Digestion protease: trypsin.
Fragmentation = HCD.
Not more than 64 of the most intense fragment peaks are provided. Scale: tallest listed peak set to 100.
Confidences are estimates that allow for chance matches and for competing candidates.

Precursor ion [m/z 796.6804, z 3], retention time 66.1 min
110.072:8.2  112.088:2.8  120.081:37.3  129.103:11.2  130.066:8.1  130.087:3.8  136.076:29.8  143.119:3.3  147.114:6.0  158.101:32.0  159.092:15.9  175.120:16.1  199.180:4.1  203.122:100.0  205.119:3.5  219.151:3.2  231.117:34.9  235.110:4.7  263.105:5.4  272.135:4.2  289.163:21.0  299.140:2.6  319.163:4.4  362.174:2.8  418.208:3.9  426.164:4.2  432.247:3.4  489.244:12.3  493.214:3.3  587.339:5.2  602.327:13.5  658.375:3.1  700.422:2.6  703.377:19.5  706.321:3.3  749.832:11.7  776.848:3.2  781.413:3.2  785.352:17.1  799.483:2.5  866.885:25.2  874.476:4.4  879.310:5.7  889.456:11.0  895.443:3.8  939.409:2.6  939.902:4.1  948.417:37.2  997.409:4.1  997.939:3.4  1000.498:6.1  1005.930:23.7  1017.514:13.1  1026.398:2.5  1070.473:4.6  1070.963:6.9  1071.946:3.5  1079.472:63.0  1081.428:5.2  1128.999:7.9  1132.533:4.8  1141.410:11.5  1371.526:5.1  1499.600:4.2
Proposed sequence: MVFDYYASGAEDQWTLAENR with a sodium ion in place of a proton (+21.982 Da) (unlocalised) [probable]
Assigned peaks: y1 175.120 | y2 289.163 | y3 418.208 | y4 489.244 | y5 602.327 | y6 703.377 | y7 889.456 | y8 1017.514 | y9 1132.533 | y12^2 706.321 | y13^2 749.832 | y14^2 785.352 | y15^2 866.885 | y16^2 948.417 | y17^2 1005.930 | y18^2 1079.472 | y19^2 1128.999 | b2 231.117 | b4 493.214 | b12 1371.526 | y2-NH3 272.135 | y8-NH3 1000.498 | y16-H2O^2 939.409 | y16-NH3^2 939.902 | y17-NH3^2 997.409 | a2 203.122 | int YA 235.110 | int FD 263.105 | int VFD 362.174 | imm. R-NH3 112.088 | imm. F 120.081 | imm. Y 136.076 | imm. W 159.092